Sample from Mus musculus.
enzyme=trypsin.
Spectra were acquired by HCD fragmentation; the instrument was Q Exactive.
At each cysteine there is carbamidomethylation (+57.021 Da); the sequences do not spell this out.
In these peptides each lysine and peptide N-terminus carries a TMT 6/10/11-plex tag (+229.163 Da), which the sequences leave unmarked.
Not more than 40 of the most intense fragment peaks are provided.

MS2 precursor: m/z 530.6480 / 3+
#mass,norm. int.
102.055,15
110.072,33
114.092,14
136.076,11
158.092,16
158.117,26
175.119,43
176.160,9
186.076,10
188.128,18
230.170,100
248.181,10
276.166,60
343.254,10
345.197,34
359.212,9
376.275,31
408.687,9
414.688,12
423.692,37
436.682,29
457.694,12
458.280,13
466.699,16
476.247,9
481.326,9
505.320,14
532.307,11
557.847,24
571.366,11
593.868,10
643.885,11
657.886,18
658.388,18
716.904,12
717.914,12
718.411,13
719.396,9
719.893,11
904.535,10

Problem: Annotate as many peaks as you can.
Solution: 175.119 y1 +R | 276.166 y2 +T | 476.247 y4 +AE | 345.197 b1 +D | 458.280 b2 +I | 571.366 b3 +I | 557.847 b6 2+ +KGE | 657.886 b8 2+ +AE | 158.092 y1-NH3 | 102.055 imm. E | 230.170 intact tag | 658.388 b8 2+ isotope

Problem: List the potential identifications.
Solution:
1. DIIKGEAETR: 99%

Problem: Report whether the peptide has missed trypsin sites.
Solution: 1, on the C-terminal side of K4.

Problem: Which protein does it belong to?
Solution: Insulin receptor (Insr, P15208), residues 1034 to 1043.